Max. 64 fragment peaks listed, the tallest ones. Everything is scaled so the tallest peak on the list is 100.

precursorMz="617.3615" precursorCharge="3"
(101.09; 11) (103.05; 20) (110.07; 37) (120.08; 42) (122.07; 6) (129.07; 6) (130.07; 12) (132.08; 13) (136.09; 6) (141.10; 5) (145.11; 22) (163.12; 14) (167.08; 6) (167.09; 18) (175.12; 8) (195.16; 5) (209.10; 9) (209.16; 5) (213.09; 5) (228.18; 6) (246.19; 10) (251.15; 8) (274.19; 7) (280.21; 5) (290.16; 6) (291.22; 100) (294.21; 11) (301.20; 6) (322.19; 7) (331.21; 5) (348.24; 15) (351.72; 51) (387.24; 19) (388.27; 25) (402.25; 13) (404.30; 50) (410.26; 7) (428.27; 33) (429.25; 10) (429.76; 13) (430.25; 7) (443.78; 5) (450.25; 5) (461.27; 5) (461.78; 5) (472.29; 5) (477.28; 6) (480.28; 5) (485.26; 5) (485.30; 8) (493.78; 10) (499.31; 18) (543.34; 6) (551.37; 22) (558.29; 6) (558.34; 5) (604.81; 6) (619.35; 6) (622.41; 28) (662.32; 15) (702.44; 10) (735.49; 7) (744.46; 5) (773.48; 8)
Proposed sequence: [iTRAQ4plex]-RIESLNEEIAFLK[iTRAQ4plex]
P(correct): 0.99
Modifications: an iTRAQ 4-plex tag on the N-terminus and an iTRAQ 4-plex tag on K13
Chemical formula: C78[13C]6H140N20[15N]2O24
Calculated monoisotopic mass: 1849.0553 Da
Matched intensity: 36%
Bond coverage: 8 of 12
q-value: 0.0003
Protein match: Desmin (DES, P17661)
Residues: 228-240
Order not fixed by the main ion series: R1-E3, S4-N6
Peak labels: 120.08 = imm F | 145.11 = cleaved tag | 274.19 = y1-NH3 | 291.22 = y1 | 404.30 = y2 | 429.25 = b6 2+ | 485.26 = b7-NH3 2+ | 493.78 = b7 2+ | 543.34 = b3 | 551.37 = y3 | 558.29 = b8 2+ | 622.41 = y4 | 735.49 = y5

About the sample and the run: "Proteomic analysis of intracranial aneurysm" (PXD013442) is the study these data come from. The sample was taken from Homo sapiens. Pooled tissue disrupted in liquid nitrogen, lysed in 0.5% SDS/100 mM TEAB, BCA assay; serum pooled and depleted with MARS-14 column; iTRAQ labelling; LC-MS/MS on LTQ Orbitrap. The protein sample was treated with trypsin for digestion. The mass spectrometer used was LTQ Orbitrap, with HCD as the fragmentation method.